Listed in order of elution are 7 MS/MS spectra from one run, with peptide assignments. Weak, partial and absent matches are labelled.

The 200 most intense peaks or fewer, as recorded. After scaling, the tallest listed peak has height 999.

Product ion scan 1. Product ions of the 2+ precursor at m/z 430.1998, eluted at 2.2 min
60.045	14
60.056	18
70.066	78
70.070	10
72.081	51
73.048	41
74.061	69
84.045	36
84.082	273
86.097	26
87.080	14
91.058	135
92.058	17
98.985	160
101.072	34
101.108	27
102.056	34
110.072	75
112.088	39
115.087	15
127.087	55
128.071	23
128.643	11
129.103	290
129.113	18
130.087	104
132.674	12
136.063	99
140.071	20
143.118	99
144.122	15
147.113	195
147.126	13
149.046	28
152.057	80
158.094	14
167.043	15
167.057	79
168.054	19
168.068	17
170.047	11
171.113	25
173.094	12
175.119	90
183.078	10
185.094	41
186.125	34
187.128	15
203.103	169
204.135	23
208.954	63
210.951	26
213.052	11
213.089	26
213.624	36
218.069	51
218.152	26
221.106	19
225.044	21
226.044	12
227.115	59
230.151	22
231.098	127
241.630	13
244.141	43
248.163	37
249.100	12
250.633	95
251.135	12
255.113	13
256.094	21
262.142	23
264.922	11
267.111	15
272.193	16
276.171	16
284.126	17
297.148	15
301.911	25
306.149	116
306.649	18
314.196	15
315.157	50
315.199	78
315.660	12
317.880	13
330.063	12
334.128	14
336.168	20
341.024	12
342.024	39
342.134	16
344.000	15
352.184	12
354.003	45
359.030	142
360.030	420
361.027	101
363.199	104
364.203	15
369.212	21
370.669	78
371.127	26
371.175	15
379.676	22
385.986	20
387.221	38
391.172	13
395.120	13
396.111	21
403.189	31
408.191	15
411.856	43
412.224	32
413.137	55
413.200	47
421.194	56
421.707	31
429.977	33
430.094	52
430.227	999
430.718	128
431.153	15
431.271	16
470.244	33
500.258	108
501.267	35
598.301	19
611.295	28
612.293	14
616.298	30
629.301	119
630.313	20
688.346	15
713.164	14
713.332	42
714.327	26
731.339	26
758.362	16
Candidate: TEEHSTR (prob. 0.99)
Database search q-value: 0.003
Peak labels: 175.119 (y1+), 276.171 (y2+), 363.199 (y3+), 500.258 (y4+), 250.633 (y4++), 629.301 (y5+), 315.157 (y5++), 379.676 (y6++), 231.098 (b2+), 158.094 (y1-NH3+), 241.630 (y4-H2O++), 611.295 (y5-H2O+), 306.149 (y5-H2O++), 370.669 (y6-H2O++), 213.089 (b2-H2O+), 342.134 (b3-H2O+), 74.061 (a1+), 203.103 (a2+), 421.194 (precursor-H2O++), 60.045 (immonium S), 84.045 (immonium E-H2O), 102.056 (immonium E), 110.072 (immonium H), 112.088 (immonium R-NH3), 129.113 (immonium R), 251.135 (y4++ isotope), 306.649 (y5-H2O++ isotope), 315.660 (y5++ isotope), 364.203 (y3+ isotope), 371.175 (y6-H2O++ isotope), 612.293 (y5-H2O+ isotope)

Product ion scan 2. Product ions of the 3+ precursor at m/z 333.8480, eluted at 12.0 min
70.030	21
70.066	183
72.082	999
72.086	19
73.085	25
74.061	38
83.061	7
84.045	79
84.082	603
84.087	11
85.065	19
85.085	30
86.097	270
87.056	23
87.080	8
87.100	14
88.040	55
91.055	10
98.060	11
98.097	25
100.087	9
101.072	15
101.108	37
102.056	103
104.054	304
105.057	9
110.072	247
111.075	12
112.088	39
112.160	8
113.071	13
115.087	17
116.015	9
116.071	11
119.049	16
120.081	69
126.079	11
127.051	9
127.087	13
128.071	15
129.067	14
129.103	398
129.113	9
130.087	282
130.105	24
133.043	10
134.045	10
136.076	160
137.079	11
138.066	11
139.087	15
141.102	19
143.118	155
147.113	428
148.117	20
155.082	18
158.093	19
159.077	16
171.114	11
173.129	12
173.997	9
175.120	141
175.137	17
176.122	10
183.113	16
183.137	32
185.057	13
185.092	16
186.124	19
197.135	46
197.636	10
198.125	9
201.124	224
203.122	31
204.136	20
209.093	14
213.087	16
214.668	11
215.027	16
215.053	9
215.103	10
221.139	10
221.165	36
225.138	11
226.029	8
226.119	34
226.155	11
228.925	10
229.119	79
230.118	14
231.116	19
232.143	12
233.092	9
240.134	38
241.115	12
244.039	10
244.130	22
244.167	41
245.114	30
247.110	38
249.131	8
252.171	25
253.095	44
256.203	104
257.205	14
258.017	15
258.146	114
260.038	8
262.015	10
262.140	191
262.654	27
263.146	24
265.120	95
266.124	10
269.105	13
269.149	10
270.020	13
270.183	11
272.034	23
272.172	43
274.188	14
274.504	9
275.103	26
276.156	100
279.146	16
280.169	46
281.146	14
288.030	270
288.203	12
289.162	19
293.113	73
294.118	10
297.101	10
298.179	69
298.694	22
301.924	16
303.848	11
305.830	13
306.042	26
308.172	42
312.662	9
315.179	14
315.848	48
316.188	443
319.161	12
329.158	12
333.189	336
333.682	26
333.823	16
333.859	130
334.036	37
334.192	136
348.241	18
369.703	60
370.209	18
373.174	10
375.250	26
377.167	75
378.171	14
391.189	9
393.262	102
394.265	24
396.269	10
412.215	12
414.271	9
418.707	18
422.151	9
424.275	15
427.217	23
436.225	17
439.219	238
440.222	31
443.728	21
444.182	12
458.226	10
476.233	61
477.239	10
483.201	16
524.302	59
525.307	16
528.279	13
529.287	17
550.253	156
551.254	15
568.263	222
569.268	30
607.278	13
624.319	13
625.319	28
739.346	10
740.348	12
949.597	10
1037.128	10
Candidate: LK(+14.02)HMVDDK (prob. 0.90)
Peak labels: 147.113 (y1+), 74.061 (y1++), 262.140 (y2+), 377.167 (y3+), 476.233 (y4+), 607.278 (y5+), 443.728 (y7++), 256.203 (b2+), 393.262 (b3+), 197.135 (b3++), 524.302 (b4+), 262.654 (b4++), 369.703 (b6++), 427.217 (b7++), 129.103 (y1-H2O+), 130.087 (y1-NH3+), 244.130 (y2-H2O+), 245.114 (y2-NH3+), 458.226 (y4-H2O+), 375.250 (b3-H2O+), 418.707 (b7-NH3++), 483.201 (int HMVD), 72.082 (immonium V), 84.082 (immonium K-NH3), 86.097 (immonium L/I), 88.040 (immonium D), 101.108 (immonium K), 104.054 (immonium M), 110.072 (immonium H), 73.085 (immonium V isotope), 85.085 (immonium K-NH3 isotope), 87.100 (immonium L/I isotope), 105.057 (immonium M isotope), 111.075 (immonium H isotope), 130.105 (y1-H2O+ isotope), 148.117 (y1+ isotope), 197.636 (b3++ isotope), 257.205 (b2+ isotope), 263.146 (y2+ isotope), 378.171 (y3+ isotope), 394.265 (b3+ isotope), 477.239 (y4+ isotope), 525.307 (b4+ isotope)

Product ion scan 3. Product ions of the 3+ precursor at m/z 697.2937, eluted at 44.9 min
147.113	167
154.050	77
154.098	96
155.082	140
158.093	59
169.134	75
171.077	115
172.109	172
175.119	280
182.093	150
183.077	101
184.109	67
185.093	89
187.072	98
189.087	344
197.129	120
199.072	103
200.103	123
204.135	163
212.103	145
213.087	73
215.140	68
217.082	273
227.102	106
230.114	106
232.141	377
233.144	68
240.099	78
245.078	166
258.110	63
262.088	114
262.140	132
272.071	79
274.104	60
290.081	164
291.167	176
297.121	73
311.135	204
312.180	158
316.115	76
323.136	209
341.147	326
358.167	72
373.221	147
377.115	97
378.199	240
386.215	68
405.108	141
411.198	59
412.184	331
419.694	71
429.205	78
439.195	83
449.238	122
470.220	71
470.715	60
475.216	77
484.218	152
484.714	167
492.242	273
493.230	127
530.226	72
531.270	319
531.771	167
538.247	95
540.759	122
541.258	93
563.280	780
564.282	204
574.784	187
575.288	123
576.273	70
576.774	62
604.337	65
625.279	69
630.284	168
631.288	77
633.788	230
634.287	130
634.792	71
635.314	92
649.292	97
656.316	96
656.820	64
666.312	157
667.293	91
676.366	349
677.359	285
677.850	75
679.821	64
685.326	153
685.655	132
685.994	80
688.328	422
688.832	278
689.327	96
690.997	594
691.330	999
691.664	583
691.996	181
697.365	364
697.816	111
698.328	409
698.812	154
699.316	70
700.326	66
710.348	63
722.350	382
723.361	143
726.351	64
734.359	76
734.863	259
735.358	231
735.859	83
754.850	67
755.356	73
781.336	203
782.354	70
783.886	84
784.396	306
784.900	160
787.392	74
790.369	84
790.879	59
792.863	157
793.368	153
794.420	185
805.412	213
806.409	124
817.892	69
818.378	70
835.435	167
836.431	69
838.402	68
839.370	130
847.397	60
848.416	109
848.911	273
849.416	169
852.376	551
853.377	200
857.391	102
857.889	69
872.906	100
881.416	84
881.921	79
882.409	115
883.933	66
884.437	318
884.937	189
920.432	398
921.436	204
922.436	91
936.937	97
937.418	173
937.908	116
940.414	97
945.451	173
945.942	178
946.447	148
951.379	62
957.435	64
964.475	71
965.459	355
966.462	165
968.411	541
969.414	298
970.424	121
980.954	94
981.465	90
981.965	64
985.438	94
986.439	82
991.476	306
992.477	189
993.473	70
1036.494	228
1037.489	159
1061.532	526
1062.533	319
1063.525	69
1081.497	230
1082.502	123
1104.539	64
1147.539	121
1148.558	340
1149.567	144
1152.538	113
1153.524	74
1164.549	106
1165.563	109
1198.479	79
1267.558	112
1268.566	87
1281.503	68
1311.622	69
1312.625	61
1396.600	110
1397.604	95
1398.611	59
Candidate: SEC(+57.02)EDGTYSPEISWHHR (prob. 0.99)
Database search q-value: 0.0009
Peak labels: 175.119 (y1+), 312.180 (y2+), 449.238 (y3+), 635.314 (y4+), 722.350 (y5+), 835.435 (y6+), 964.475 (y7+), 1061.532 (y8+), 531.270 (y8++), 1148.558 (y9+), 574.784 (y9++), 1311.622 (y10+), 656.316 (y10++), 792.863 (y13++), 857.391 (y14++), 217.082 (b2+), 377.115 (b3+), 158.093 (y1-NH3+), 726.351 (y12-H2O++), 199.072 (b2-H2O+), 189.087 (a2+), 531.771 (y8++ isotope), 575.288 (y9++ isotope), 656.820 (y10++ isotope), 793.368 (y13++ isotope), 836.431 (y6+ isotope), 857.889 (y14++ isotope), 1062.533 (y8+ isotope), 1149.567 (y9+ isotope), 1312.625 (y10+ isotope)

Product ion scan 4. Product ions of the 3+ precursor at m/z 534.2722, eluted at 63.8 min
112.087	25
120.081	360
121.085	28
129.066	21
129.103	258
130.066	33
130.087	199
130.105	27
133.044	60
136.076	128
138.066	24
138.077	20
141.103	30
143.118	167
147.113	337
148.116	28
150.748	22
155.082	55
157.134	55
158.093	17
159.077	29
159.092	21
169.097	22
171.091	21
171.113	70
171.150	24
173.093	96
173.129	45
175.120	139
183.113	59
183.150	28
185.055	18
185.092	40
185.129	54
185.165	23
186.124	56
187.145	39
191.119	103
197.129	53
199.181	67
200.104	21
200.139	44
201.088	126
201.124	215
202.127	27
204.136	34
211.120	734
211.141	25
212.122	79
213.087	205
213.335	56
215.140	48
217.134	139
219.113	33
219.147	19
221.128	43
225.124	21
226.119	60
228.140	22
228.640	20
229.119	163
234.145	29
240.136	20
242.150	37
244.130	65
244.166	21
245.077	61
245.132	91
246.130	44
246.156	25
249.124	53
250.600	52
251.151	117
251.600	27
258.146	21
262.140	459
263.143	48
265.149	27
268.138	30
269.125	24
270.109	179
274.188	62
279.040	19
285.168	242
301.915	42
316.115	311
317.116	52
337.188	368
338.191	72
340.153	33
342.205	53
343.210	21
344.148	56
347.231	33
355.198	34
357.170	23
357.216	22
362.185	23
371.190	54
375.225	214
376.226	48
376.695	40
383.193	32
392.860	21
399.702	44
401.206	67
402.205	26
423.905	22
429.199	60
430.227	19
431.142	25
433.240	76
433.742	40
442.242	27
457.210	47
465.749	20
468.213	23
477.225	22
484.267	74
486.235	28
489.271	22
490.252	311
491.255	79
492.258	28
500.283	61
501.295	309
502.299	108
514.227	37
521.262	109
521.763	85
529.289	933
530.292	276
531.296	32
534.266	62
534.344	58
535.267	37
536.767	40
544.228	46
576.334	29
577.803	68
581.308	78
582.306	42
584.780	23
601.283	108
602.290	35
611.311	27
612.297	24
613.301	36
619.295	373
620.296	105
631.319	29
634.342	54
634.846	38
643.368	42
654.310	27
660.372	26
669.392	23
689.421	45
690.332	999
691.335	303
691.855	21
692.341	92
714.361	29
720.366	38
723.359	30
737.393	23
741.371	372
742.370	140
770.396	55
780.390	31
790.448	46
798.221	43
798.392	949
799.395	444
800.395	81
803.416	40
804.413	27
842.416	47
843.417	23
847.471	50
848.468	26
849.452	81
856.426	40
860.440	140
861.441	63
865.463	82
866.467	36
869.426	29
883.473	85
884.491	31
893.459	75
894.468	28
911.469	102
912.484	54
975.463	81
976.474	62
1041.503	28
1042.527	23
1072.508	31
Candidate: (+57.02)-ARPFPDGLAEDIDK (prob. 0.65)
Peak labels: 147.113 (y1+), 262.140 (y2+), 375.225 (y3+), 490.252 (y4+), 619.295 (y5+), 690.332 (y6+), 803.416 (y7+), 860.440 (y8+), 975.463 (y9+), 1072.508 (y10+), 536.767 (y10++), 129.066 (b1+), 285.168 (b2+), 529.289 (b4+), 265.149 (b4++), 741.371 (b6+), 371.190 (b6++), 798.392 (b7+), 399.702 (b7++), 911.469 (b8+), 129.103 (y1-H2O+), 130.087 (y1-NH3+), 244.130 (y2-H2O+), 357.216 (y3-H2O+), 601.283 (y5-H2O+), 268.138 (b2-NH3+), 723.359 (b6-H2O+), 362.185 (b6-H2O++), 893.459 (b8-H2O+), 501.295 (a4+), 770.396 (a7+), 143.118 (int GL-CO), 157.134 (int LA-CO), 171.113 (int GL), 173.093 (int AE-CO), 185.092 (int PD-CO), 185.129 (int LA), 201.088 (int AE), 201.124 (int DI-CO), 213.087 (int PD), 229.119 (int DI), 242.150 (int GLA), 245.077 (int ED), 270.109 (int PDG), 316.115 (int AED), 344.148 (int DID), 383.193 (int PDGL), 429.199 (int LAED), 457.210 (int PFPD), 514.227 (int PFPDG), 112.087 (immonium R-NH3), 120.081 (immonium F), 121.085 (immonium F isotope), 130.105 (y1-H2O+ isotope), 148.116 (y1+ isotope), 202.127 (int DI-CO isotope), 263.143 (y2+ isotope), 317.116 (int AED isotope), 376.226 (y3+ isotope), 491.255 (y4+ isotope), 492.258 (y4+ 2nd isotope), 502.299 (a4+ isotope), 530.292 (b4+ isotope), 531.296 (b4+ 2nd isotope), 602.290 (y5-H2O+ isotope), 620.296 (y5+ isotope), 691.335 (y6+ isotope), 692.341 (y6+ 2nd isotope), 742.370 (b6+ isotope), 799.395 (b7+ isotope), 800.395 (b7+ 2nd isotope), 804.413 (y7+ isotope), 861.441 (y8+ isotope), 894.468 (b8-H2O+ isotope), 976.474 (y9+ isotope)

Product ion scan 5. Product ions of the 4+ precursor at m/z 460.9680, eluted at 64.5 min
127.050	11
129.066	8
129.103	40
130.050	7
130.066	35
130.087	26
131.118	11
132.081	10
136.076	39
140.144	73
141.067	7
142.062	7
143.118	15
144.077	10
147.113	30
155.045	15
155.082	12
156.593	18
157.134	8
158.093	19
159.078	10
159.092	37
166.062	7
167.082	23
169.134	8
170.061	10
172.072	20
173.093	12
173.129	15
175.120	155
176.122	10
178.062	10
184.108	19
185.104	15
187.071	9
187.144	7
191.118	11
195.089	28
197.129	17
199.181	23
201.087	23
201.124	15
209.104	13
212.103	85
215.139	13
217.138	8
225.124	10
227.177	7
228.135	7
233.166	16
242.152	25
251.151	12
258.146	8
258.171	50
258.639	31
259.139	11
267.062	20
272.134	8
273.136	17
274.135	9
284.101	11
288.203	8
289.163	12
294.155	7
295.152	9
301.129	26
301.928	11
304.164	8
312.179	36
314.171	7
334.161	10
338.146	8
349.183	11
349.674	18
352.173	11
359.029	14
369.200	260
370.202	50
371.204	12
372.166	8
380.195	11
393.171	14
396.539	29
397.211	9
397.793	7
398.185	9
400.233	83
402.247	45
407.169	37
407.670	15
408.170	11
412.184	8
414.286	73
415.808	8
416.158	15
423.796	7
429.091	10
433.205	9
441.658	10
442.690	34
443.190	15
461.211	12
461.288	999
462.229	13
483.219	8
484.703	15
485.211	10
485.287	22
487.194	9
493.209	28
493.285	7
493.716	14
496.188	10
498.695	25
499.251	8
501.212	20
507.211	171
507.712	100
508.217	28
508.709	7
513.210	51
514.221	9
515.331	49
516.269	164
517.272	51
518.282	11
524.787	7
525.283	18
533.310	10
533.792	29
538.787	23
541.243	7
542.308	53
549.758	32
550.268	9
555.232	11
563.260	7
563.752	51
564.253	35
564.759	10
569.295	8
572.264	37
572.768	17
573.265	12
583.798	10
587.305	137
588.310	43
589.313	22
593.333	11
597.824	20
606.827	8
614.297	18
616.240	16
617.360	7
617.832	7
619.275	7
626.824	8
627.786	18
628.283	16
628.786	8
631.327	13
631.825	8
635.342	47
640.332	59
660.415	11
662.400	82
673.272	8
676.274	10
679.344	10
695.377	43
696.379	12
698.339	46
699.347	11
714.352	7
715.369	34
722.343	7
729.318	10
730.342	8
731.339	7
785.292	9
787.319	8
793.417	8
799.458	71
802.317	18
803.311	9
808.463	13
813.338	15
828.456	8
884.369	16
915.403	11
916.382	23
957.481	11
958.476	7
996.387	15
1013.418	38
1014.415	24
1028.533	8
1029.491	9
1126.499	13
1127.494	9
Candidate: PNWDYHAEIQAFGHR (prob. 0.99)
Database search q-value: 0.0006
Peak labels: 175.120 (y1+), 312.179 (y2+), 156.593 (y2++), 369.200 (y3+), 185.104 (y3++), 516.269 (y4+), 258.639 (y4++), 587.305 (y5+), 294.155 (y5++), 715.369 (y6+), 828.456 (y7+), 957.481 (y8+), 1028.533 (y9+), 722.343 (y12++), 212.103 (b2+), 398.185 (b3+), 513.210 (b4+), 676.274 (b5+), 813.338 (b6+), 407.169 (b6++), 884.369 (b7+), 442.690 (b7++), 1013.418 (b8+), 507.211 (b8++), 1126.499 (b9+), 563.752 (b9++), 627.786 (b10++), 158.093 (y1-NH3+), 295.152 (y2-NH3+), 352.173 (y3-NH3+), 698.339 (y6-NH3+), 349.674 (y6-NH3++), 496.188 (b4-NH3+), 996.387 (b8-NH3+), 498.695 (b8-NH3++), 555.232 (b9-NH3++), 619.275 (b10-NH3++), 184.108 (a2+), 173.093 (int AE-CO), 195.089 (int GH), 201.087 (int AE), 209.104 (int HA), 242.152 (int IQ), 273.136 (int NW-CO), 301.129 (int NW), 314.171 (int AEI), 338.146 (int HAE), 372.166 (int YHA), 416.158 (int NWD), 487.194 (int DYHA), 501.212 (int YHAE), 136.076 (immonium Y), 159.092 (immonium W), 176.122 (y1+ isotope), 259.139 (y4++ isotope), 370.202 (y3+ isotope), 371.204 (y3+ 2nd isotope), 407.670 (b6++ isotope), 408.170 (b6++ 2nd isotope), 443.190 (b7++ isotope), 507.712 (b8++ isotope), 508.217 (b8++ 2nd isotope), 517.272 (y4+ isotope), 564.253 (b9++ isotope), 564.759 (b9++ 2nd isotope), 588.310 (y5+ isotope), 589.313 (y5+ 2nd isotope), 628.283 (b10++ isotope), 628.786 (b10++ 2nd isotope), 699.347 (y6-NH3+ isotope), 958.476 (y8+ isotope), 1014.415 (b8+ isotope), 1127.494 (b9+ isotope)

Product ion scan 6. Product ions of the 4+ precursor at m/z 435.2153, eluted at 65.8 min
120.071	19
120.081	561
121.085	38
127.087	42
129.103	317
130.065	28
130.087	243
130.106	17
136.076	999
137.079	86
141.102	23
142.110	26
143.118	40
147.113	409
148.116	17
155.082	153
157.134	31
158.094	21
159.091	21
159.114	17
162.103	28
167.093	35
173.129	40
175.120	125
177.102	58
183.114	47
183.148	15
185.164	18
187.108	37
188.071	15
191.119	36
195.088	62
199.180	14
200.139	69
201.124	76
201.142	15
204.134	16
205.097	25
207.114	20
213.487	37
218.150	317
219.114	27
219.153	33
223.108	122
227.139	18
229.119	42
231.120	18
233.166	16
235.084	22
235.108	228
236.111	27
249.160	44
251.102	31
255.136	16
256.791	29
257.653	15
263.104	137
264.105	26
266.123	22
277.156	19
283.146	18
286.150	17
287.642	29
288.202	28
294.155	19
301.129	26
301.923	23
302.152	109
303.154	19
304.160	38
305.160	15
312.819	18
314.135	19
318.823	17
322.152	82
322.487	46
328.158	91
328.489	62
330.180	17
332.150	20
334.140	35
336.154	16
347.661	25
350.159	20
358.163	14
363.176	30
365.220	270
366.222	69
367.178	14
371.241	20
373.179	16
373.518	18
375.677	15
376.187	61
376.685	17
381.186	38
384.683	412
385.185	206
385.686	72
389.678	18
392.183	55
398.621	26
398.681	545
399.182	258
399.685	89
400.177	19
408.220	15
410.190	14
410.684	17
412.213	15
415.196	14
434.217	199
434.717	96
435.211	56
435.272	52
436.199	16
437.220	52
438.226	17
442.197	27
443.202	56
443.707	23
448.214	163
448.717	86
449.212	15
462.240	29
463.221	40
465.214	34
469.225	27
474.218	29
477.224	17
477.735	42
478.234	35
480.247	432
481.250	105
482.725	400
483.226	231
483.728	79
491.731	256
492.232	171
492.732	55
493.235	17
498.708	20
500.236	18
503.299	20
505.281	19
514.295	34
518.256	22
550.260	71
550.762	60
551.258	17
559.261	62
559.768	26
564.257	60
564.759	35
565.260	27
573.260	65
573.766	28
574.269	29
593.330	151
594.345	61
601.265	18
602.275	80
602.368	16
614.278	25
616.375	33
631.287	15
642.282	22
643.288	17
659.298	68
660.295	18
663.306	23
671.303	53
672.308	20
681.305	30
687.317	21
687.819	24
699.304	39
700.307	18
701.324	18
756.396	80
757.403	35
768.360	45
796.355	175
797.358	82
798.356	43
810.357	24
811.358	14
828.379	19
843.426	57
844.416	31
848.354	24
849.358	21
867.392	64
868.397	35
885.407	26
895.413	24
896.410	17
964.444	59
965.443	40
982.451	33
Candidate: PGFYHGHVSYLDFAK (prob. 0.99)
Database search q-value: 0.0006
Peak labels: 147.113 (y1+), 218.150 (y2+), 365.220 (y3+), 183.114 (y3++), 480.247 (y4+), 593.330 (y5+), 756.396 (y6+), 843.426 (y7+), 155.082 (b2+), 302.152 (b3+), 465.214 (b4+), 602.275 (b5+), 659.298 (b6+), 796.355 (b7+), 398.681 (b7++), 266.123 (b7+++), 448.214 (b8++), 982.451 (b9+), 491.731 (b9++), 328.158 (b9+++), 573.260 (b10++), 687.317 (b12++), 129.103 (y1-H2O+), 130.087 (y1-NH3+), 200.139 (y2-H2O+), 201.124 (y2-NH3+), 462.240 (y4-H2O+), 463.221 (y4-NH3+), 389.678 (b7-H2O++), 964.444 (b9-H2O+), 482.725 (b9-H2O++), 564.257 (b10-H2O++), 127.087 (a2+), 437.220 (a4+), 768.360 (a7+), 159.114 (int VS-CO), 167.093 (int HG-CO), 177.102 (int GF-CO), 187.108 (int VS), 191.119 (int FA-CO), 195.088 (int HG), 205.097 (int GF), 219.114 (int FA), 223.108 (int SY-CO), 229.119 (int LD), 235.108 (int DF-CO), 249.160 (int YL-CO), 251.102 (int SY), 263.104 (int DF), 277.156 (int YL), 294.155 (int GHV), 301.129 (int YH), 332.150 (int HGH), 334.140 (int DFA), 376.187 (int LDF), 381.186 (int GHVS), 392.183 (int YLD), 120.081 (immonium F), 136.076 (immonium Y), 121.085 (immonium F isotope), 130.106 (y1-H2O+ isotope), 137.079 (immonium Y isotope), 148.116 (y1+ isotope), 201.142 (y2-H2O+ isotope), 219.153 (y2+ isotope), 236.111 (int DF-CO isotope), 264.105 (int DF isotope), 303.154 (b3+ isotope), 328.489 (b9+++ isotope), 366.222 (y3+ isotope), 399.182 (b7++ isotope), 399.685 (b7++ 2nd isotope), 438.226 (a4+ isotope), 448.717 (b8++ isotope), 481.250 (y4+ isotope), 483.226 (b9-H2O++ isotope), 483.728 (b9-H2O++ 2nd isotope), 492.232 (b9++ isotope), 492.732 (b9++ 2nd isotope), 493.235 (b9++ 3rd isotope), 564.759 (b10-H2O++ isotope), 565.260 (b10-H2O++ 2nd isotope), 573.766 (b10++ isotope), 574.269 (b10++ 2nd isotope), 660.295 (b6+ isotope), 687.819 (b12++ isotope), 757.403 (y6+ isotope), 797.358 (b7+ isotope), 798.356 (b7+ 2nd isotope), 965.443 (b9-H2O+ isotope)

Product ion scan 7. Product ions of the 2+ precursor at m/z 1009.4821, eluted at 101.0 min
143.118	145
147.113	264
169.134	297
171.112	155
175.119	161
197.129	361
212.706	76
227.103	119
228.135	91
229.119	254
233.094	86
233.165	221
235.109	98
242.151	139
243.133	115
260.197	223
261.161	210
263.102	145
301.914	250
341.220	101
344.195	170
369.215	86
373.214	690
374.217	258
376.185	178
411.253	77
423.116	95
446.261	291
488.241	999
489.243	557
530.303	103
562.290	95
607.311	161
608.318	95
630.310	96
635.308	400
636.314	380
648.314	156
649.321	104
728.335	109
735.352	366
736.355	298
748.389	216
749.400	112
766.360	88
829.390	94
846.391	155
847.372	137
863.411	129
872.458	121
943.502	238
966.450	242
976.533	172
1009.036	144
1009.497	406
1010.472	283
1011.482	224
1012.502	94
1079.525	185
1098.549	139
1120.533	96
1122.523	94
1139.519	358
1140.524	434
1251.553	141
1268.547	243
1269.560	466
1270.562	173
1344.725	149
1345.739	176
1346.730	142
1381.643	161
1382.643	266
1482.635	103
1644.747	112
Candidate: no peptide assigned

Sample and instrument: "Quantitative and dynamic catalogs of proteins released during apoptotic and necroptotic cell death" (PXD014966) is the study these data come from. Biological source: Homo sapiens. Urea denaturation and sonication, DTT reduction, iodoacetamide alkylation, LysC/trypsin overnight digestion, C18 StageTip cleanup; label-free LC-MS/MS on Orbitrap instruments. Recorded for this sample: time: 7 h; method: label-free. Digestion of the proteins employed trypsin. Fragmentation mode: HCD.